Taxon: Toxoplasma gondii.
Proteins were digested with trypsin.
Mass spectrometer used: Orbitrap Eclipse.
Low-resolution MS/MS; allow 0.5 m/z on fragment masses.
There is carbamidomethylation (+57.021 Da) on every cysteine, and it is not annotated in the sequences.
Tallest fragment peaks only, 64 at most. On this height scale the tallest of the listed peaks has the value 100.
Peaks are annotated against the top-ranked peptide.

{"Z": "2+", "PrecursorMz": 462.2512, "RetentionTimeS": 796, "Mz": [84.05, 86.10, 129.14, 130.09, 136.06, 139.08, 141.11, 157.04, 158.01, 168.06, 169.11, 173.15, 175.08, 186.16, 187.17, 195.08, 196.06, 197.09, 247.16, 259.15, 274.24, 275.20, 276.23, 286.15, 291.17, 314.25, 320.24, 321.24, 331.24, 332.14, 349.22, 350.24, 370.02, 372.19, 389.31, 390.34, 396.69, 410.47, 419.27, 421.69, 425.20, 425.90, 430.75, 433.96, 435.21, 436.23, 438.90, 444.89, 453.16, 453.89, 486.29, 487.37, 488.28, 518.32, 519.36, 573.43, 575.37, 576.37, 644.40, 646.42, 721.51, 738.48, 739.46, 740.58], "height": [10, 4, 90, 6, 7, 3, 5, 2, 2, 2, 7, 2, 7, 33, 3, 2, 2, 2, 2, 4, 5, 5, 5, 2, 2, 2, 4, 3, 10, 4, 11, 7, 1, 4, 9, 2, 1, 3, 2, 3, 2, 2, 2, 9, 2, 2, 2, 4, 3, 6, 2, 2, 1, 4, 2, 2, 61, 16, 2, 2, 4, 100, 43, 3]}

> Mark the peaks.
y1+ 175.08, y2+ 276.23, y3+ 389.31, y5+ 575.37, y6+ 738.48, y7++ 433.96, b2+ 186.16, b3+ 349.22, y3-NH3+ 372.19, b2-NH3+ 169.11, b3-H2O+ 331.24, L/I immonium 86.10, Y immonium 136.06, y3+ 13C 390.34, y5+ 13C 576.37, y6+ 13C 739.46

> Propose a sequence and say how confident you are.
- GKYGEITR | 99%